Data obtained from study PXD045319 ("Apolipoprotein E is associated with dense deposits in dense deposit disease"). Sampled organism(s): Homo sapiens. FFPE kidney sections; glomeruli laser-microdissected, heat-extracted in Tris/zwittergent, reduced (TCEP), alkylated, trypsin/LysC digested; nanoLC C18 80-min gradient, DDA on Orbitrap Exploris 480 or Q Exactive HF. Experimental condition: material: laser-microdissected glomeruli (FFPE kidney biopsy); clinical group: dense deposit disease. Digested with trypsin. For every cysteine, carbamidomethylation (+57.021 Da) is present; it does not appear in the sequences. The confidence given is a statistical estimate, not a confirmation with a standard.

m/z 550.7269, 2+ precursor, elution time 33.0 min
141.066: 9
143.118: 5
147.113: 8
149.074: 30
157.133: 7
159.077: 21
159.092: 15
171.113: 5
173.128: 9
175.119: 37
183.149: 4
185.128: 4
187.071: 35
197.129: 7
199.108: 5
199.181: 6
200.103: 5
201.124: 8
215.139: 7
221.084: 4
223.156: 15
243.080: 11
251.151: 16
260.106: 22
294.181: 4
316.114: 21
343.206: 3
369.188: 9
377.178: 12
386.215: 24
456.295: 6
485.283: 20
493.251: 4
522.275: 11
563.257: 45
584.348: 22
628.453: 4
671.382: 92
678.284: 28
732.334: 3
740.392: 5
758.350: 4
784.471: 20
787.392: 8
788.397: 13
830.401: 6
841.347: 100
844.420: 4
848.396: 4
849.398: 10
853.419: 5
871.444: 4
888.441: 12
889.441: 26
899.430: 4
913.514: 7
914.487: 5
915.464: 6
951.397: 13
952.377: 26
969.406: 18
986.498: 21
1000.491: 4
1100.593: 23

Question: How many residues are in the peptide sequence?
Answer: The peptide is 8 residues long.

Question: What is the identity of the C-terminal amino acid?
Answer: Arginine (R).

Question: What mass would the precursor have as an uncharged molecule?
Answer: Result 1099.439 Da; calc: (m/z − 1.00728) × 2.

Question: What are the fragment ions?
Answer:
y_1 +R: 175.119
y_3 +SD: 377.178
y_4 +W: 563.257
y_5 +D: 678.284
y_6 +Y: 841.347
y_7 +Q: 969.406
b_2 +MQ: 260.106
y_7-H2O: 951.397
y_7-NH3: 952.377
b_2-NH3: 243.080
Imm-W: 159.092

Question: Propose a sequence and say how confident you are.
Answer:
- MQYDWSDR (99%)
Probably co-isolated: GEEISVVPNR (2+, m/z 550.29): b_2 187.071, b_3 316.114, y_3 386.215, y_4 485.283, y_5 584.348, y_6 671.382, y_7 784.471, y_8 913.514